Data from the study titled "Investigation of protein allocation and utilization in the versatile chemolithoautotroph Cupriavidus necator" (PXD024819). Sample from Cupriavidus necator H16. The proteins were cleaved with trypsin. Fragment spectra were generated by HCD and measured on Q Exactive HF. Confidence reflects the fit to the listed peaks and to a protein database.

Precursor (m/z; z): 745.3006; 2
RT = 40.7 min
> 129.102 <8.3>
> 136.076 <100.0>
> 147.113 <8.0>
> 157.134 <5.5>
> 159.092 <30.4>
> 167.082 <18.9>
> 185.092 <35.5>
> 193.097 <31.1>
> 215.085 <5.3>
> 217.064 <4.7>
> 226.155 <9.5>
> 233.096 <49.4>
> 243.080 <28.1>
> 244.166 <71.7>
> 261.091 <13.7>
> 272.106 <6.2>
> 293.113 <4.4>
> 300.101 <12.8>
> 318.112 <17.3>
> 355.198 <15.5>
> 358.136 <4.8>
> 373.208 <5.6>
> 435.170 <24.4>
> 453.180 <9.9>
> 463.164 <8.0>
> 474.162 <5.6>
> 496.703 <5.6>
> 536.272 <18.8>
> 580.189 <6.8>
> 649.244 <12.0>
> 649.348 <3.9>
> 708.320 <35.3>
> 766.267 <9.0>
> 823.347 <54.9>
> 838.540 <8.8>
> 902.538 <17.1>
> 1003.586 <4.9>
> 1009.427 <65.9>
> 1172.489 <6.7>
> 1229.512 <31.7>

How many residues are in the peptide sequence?
Its length is 12 residues.

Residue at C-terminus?
Lysine, i.e. K.

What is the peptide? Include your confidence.
EMGYWDGDYEPK
Confidence in the match: very strong, 99%

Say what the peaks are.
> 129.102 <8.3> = y1-H2O
> 136.076 <100.0> = imm. Y
> 147.113 <8.0> = y1
> 157.134 <5.5> = n/a
> 159.092 <30.4> = imm. W
> 167.082 <18.9> = n/a
> 185.092 <35.5> = n/a
> 193.097 <31.1> = n/a
> 215.085 <5.3> = n/a
> 217.064 <4.7> = n/a
> 226.155 <9.5> = y2-H2O
> 233.096 <49.4> = a2
> 243.080 <28.1> = b2-H2O
> 244.166 <71.7> = y2
> 261.091 <13.7> = b2
> 272.106 <6.2> = n/a
> 293.113 <4.4> = int. YE
> 300.101 <12.8> = b3-H2O
> 318.112 <17.3> = b3
> 355.198 <15.5> = y3-H2O
> 358.136 <4.8> = n/a
> 373.208 <5.6> = y3
> 435.170 <24.4> = n/a
> 453.180 <9.9> = n/a
> 463.164 <8.0> = b4-H2O
> 474.162 <5.6> = int. WDGD
> 496.703 <5.6> = y8-NH3²⁺
> 536.272 <18.8> = y4
> 580.189 <6.8> = n/a
> 649.244 <12.0> = b5-H2O
> 649.348 <3.9> = n/a
> 708.320 <35.3> = y6
> 766.267 <9.0> = n/a
> 823.347 <54.9> = y7
> 838.540 <8.8> = n/a
> 902.538 <17.1> = n/a
> 1003.586 <4.9> = n/a
> 1009.427 <65.9> = y8
> 1172.489 <6.7> = y9
> 1229.512 <31.7> = y10

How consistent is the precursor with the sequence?
The theoretical m/z is 745.3006, which gives an error of -0.1 ppm.